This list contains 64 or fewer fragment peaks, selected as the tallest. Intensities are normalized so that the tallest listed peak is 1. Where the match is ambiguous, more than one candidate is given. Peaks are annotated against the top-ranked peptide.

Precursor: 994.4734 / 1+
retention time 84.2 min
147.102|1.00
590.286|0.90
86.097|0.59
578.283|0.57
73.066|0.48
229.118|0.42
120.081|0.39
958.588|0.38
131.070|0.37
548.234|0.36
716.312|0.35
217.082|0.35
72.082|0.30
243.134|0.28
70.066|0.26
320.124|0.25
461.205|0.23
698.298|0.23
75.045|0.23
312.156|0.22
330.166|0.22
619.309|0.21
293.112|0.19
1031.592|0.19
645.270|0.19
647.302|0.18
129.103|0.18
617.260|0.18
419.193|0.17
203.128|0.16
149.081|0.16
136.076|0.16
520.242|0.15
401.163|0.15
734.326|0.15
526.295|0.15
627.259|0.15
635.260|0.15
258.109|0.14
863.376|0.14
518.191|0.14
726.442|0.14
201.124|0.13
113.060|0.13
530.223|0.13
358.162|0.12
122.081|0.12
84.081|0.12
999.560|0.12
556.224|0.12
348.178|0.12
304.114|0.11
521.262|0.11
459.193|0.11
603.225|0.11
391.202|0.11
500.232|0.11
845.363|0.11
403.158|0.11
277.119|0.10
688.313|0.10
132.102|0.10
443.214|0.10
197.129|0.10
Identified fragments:
m/z 132.102: y1+ +L
m/z 348.178: y3+ +SE
m/z 229.118: b2+ +VE
m/z 443.214: b4+ +VD
m/z 500.232: b5+ +G
m/z 647.302: b6+ +F
m/z 734.326: b7+ +S
m/z 863.376: b8+ +E
m/z 243.134: y2-H2O+
m/z 330.166: y3-H2O+
m/z 845.363: b8-H2O+
m/z 201.124: a2+
m/z 619.309: a6+
m/z 320.124: internal DGF
m/z 401.163: internal EVDG
m/z 419.193: internal VDGF
m/z 72.082: immonium V
m/z 86.097: immonium L/I
m/z 120.081: immonium F
Proposed sequence: VEVDGFSEL (prob. 0.99)
Mods: none | Molecular formula: C44H67N9O17 | Precursor mass error: +0.6 ppm | Explained intensity: 29% | Backbone bonds with an ion: 6 of 8 | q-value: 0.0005 | Measured neutral mass: 993.466 Da | Stretches of unproven order: V1-E2, V3-D4

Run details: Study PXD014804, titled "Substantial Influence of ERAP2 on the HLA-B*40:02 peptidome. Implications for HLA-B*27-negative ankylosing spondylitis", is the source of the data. The sample was taken from Homo sapiens. Protease treatment was omitted before the peptides were measured. Spectra were recorded on Q Exactive using HCD fragmentation.